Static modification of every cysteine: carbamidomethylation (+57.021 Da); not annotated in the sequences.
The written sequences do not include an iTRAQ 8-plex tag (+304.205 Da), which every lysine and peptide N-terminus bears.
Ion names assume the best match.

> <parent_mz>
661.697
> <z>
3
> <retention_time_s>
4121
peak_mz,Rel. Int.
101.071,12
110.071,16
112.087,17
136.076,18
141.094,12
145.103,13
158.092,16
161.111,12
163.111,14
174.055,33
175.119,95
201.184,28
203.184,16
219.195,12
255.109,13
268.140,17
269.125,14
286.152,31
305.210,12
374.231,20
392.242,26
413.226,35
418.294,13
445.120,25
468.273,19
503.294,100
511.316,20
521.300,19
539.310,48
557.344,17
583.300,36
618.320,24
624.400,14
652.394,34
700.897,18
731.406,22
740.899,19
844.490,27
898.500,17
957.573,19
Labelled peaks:
- 175.119: y1
- 503.294: y4
- 618.320: y5
- 731.406: y6
- 844.490: y7
- 957.573: y8
- 557.344: y9^2
- 700.897: y12^2
- 468.273: b1
- 583.300: b2
- 740.899: b10^2
- 158.092: y1-17
- 286.152: y2-17
- 101.071: imm Q
- 112.087: imm R-17
- 136.076: imm Y
- 305.210: tag ion
Top candidate: YDTADRILIDSIQR (very high)
Elemental formula: C79[13C]7H143N24[15N]O28 | Monoisotopic mass: 1982.0740 Da | Matched intensity: 52% | Bond coverage: 9 of 13 | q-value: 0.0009 | Precursor neutral mass: 1982.069 Da | Order not fixed by the main ion series: T3-D5, S11-Q13

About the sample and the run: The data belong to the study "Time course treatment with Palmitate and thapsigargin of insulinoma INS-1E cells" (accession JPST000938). Taxon: Rattus rattus. Peptides were generated by digestion with trypsin. The mass spectrometer used was LTQ Orbitrap Velos, with HCD as the fragmentation method.